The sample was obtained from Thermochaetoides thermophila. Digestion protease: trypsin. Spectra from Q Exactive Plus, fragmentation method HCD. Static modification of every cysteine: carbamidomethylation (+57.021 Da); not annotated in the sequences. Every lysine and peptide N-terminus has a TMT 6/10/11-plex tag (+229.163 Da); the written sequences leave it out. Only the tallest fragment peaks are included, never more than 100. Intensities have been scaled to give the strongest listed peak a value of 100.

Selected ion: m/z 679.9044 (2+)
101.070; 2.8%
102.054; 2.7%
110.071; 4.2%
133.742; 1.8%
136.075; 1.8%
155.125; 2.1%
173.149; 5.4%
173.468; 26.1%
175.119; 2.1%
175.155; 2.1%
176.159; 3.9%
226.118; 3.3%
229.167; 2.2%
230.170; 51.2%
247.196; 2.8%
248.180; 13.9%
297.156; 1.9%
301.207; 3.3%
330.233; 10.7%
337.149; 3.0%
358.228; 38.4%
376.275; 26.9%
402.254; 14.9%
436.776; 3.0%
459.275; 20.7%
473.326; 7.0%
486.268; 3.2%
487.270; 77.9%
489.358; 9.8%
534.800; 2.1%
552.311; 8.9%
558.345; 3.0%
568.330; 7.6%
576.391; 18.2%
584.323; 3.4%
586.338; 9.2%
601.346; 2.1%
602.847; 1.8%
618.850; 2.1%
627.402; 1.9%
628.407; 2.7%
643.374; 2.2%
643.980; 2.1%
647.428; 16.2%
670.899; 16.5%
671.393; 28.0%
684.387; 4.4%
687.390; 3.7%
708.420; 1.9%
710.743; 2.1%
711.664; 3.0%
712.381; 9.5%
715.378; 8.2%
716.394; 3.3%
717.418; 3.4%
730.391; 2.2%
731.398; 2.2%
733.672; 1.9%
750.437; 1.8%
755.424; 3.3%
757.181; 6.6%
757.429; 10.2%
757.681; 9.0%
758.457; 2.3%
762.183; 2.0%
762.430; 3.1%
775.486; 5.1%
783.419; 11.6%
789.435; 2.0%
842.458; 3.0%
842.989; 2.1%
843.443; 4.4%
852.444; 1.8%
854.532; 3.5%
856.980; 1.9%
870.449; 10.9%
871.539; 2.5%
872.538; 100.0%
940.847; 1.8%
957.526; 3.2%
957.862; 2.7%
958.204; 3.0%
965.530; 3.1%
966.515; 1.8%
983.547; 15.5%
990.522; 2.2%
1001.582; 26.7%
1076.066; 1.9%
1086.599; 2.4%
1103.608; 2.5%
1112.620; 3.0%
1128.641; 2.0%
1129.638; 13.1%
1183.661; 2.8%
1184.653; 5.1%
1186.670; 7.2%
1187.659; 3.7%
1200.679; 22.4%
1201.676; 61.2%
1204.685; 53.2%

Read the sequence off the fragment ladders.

The precursor ion at m/z 679.9044 carries charge 2+, so its neutral mass is 1357.794 Da.

Starting from water plus a proton (19.018), the y series reads from the C-terminus:
y1 376.275: +357.257 = K(+229.16)
y2 489.358: +113.083 = L/I
y3 576.391: +87.033 = S
y4 647.428: +71.037 = A
y5 775.486: +128.058 = Q
y6 872.538: +97.052 = P
y7 1001.582: +129.044 = E
Step from the final y ion to the whole peptide (MH+): 357.22 = Q with the terminal +229.16

b ladder (N-terminus first), start = proton (1.007):
b1 358.228: +357.221 = Q with the terminal +229.16
b2 487.270: +129.042 = E
b3 584.323: +97.053 = P
b4 712.381: +128.058 = Q
b5 783.419: +71.038 = A
b6 870.449: +87.030 = S
From the final b ion to the full peptide (MH+, water subtracted): 470.34 = tentatively K(+229.16) + L/I, order unknown

So the match is QEPQASLK, and its mass works out to 1357.797 Da. These steps cannot tell L from I.

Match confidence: very high, 99%
Peak identities:
376.275	y1
489.358	y2
576.391	y3
647.428	y4
775.486	y5
872.538	y6
436.776	y6^2+
1001.582	y7
358.228	b1
487.270	b2
584.323	b3
712.381	b4
783.419	b5
870.449	b6
758.457	y5-NH3
854.532	y6-H2O
852.444	b6-H2O
965.530	b7-H2O
966.515	b7-NH3
330.233	a1
459.275	a2
684.387	a4
755.424	a5
842.458	a6
670.899	precursor-H2O^2+
671.393	precursor-NH3^2+
226.118	int. PQ
297.156	int. PQA
101.070	Q immonium
102.054	E immonium
230.170	whole tag